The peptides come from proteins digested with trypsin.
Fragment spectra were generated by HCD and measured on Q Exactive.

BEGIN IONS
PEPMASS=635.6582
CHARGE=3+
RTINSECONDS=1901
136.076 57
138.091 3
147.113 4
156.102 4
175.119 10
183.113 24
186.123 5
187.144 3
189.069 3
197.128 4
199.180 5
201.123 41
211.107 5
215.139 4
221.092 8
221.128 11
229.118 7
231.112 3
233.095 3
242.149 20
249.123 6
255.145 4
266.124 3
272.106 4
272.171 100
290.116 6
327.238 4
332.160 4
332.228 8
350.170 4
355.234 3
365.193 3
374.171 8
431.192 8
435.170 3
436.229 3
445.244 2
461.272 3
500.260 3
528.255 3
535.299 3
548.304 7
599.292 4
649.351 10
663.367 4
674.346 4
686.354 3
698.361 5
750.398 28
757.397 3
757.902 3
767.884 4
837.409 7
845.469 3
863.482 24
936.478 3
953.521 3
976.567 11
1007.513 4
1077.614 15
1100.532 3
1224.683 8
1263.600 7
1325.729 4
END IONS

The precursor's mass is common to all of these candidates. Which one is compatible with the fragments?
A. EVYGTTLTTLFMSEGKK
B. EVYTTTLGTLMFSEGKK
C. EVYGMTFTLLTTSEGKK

C - EVYGMTFTLLTTSEGKK.

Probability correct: 0.99
Peak labels:
- imm Y, 136.08
- y1, 147.11
- internal GK, 186.12
- internal TL-28, 187.14
- internal GM, 189.07
- internal TL-18, 197.13
- a2, 201.12
- b2-18, 211.11
- internal TL, 215.14
- internal YG, 221.09
- internal TF-28, 221.13
- b2, 229.12
- internal TF-18, 231.11
- internal MT, 233.10
- internal TF, 249.12
- internal GMT-18, 272.11
- internal GMT, 290.12
- internal TFT-18, 332.16
- y3, 332.23
- internal TFT, 350.17
- b3-18, 374.17
- b4-18, 431.19
- y4, 461.27
- y5, 548.30
- y6, 649.35
- y12(2+), 663.37
- y7, 750.40
- y14(2+), 757.40
- y14(2+)+i, 757.90
- y8-18, 845.47
- y8, 863.48
- y9, 976.57
- y10, 1077.61
- y11, 1224.68
- y12, 1325.73